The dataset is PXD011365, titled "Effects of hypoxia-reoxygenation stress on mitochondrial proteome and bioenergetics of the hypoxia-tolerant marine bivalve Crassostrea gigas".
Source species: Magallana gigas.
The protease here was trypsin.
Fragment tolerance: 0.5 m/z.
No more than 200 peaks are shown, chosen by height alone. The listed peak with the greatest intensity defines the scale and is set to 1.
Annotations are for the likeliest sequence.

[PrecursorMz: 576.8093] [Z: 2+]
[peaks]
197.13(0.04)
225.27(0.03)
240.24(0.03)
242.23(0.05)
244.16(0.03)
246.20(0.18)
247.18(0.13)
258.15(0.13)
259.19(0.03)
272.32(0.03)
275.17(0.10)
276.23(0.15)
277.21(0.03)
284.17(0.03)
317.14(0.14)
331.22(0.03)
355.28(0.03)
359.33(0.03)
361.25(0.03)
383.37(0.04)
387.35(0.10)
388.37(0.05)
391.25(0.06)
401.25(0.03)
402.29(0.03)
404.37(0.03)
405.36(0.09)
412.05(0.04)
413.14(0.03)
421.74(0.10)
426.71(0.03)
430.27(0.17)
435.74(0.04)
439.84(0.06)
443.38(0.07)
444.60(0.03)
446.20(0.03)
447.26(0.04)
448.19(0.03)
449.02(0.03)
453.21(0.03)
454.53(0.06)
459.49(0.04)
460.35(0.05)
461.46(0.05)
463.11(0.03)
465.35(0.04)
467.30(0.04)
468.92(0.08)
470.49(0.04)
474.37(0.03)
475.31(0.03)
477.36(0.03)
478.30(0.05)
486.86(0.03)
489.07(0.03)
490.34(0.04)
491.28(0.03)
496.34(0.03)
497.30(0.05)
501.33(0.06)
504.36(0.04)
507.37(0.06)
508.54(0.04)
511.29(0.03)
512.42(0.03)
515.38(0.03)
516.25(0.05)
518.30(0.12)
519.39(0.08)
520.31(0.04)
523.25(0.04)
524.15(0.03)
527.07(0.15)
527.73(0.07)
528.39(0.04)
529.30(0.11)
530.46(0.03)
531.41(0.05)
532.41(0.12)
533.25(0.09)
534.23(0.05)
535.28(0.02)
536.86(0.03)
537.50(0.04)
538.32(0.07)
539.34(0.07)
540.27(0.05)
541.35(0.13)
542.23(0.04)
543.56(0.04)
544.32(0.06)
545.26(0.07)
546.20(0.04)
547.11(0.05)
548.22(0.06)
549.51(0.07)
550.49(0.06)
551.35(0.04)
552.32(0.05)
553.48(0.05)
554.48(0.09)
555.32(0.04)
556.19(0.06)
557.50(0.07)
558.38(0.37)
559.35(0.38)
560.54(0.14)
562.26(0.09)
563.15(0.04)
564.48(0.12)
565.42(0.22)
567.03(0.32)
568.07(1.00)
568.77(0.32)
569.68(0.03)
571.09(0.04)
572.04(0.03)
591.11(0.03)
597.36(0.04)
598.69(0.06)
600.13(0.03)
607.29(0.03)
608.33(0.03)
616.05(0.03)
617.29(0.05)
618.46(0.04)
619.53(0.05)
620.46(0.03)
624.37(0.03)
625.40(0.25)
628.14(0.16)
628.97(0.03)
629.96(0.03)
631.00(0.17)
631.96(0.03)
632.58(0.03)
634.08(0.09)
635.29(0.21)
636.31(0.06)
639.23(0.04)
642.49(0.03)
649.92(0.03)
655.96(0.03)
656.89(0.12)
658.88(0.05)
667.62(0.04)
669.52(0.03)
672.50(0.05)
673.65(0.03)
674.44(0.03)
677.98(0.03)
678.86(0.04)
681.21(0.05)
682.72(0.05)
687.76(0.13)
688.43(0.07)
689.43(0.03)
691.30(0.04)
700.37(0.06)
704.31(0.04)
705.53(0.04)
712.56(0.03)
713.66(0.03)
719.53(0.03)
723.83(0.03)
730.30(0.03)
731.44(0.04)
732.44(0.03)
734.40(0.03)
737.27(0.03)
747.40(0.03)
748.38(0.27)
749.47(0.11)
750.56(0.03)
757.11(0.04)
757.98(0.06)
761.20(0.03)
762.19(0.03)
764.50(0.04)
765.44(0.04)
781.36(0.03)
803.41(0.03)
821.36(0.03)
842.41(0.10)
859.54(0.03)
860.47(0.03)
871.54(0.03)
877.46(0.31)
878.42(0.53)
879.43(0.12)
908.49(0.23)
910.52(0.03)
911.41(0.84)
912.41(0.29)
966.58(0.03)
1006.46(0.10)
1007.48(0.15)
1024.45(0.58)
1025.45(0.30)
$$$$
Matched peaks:
| m/z | ion |
|---|---|
| 276.23 | y2 |
| 635.29 | y5 |
| 911.41 | y7 |
| 1024.45 | y8 |
| 242.23 | b2 |
| 518.30 | b4 |
| 877.46 | b7 |
| 1006.46 | b8 |
| 258.15 | y2-H2O |
| 1007.48 | y8-NH3 |
| 501.33 | b4-NH3 |
| 860.47 | b7-NH3 |
| 405.36 | b3 or y3 |
| 748.38 | y6 or b6 |
| 568.07 | precursor-H2O++ |
| 568.77 | precursor-NH3++ |
| 636.31 | y5 isotope |
| 912.41 | y7 isotope |
| 1025.45 | y8 isotope |
Best candidate: KLYLTEEEK
Estimated confidence: secure
Calculated mass: 1151.6074 Da; Backbone bonds with an ion: 5 of 8; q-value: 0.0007; Residues whose order the peaks leave open: Y3-L4, T5-E7